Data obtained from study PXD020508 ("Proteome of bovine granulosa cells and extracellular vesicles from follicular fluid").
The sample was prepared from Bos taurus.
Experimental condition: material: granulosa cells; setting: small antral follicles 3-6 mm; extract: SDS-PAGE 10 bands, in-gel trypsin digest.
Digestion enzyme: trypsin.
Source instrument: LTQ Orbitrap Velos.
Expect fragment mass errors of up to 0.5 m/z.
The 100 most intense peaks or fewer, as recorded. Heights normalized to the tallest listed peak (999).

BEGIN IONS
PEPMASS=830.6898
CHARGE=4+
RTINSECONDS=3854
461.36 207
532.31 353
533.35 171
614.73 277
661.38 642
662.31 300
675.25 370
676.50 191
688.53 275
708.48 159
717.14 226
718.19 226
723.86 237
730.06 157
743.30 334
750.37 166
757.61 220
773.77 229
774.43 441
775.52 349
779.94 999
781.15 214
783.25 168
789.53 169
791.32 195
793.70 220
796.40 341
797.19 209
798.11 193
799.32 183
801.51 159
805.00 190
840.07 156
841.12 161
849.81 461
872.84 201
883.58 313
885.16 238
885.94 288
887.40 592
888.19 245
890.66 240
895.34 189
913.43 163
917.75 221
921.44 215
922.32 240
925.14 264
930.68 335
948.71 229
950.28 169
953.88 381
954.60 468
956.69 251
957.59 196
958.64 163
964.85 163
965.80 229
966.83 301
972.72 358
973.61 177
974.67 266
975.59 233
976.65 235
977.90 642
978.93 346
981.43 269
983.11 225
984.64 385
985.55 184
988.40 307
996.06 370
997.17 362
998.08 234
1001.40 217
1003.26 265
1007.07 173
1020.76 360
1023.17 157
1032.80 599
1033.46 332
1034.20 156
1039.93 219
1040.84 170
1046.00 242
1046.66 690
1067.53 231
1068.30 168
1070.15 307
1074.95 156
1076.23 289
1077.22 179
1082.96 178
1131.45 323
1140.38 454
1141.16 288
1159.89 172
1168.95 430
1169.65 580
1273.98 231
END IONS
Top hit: LASDPSQSFKVYATLRDLASQGPLLEAAQSR
P(correct): 99%
PTMs: none
Calculated mass: 3318.7208 Da
Precursor mass error: +2.8 ppm
Bonds covered: 9 of 30
Precursor neutral mass: 3318.730 Da
Annotation: y6 (661.38) | b19^2 (1032.80) | y8 or b25^3 (887.40) | y11 (1169.65) | b24^3 (849.81) | b21^2 (1140.38) | y7 (774.43) | b22^2 (1168.95) | y9 (984.64) | y5 (532.31) | y6 13C (662.31) | b20^2 (1076.23) | b24^2 (1273.98) | y4 (461.36) | b15^2 (805.00) | y9 13C (985.55)